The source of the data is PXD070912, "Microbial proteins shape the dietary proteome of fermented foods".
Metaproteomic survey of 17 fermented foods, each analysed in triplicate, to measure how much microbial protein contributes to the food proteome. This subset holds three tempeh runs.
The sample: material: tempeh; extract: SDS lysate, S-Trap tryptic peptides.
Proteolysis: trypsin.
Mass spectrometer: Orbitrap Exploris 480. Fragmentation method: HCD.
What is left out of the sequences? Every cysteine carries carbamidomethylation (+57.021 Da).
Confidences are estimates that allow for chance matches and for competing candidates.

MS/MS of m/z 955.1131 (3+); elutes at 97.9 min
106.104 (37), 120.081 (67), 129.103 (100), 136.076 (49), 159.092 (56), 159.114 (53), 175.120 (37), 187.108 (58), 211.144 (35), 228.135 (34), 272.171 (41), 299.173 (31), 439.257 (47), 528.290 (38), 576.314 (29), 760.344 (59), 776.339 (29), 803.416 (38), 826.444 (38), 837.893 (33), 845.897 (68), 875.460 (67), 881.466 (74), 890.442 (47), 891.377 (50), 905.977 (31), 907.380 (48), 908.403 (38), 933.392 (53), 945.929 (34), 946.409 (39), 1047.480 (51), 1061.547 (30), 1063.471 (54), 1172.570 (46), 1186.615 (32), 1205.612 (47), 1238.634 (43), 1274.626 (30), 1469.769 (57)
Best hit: ISGEDLMVQAQPGVTCLGVM(ox)N(deam)GGMQPR at M+1
Confidence: toss-up, 50%
Neutral mass: 2862.317 Da (M+1 peak)
Marked peaks: y1 (175.120), y2 (272.171), y7 (760.344), y16 2+ (845.897), y8 (907.380), y10 (1063.471), b11 (1172.570)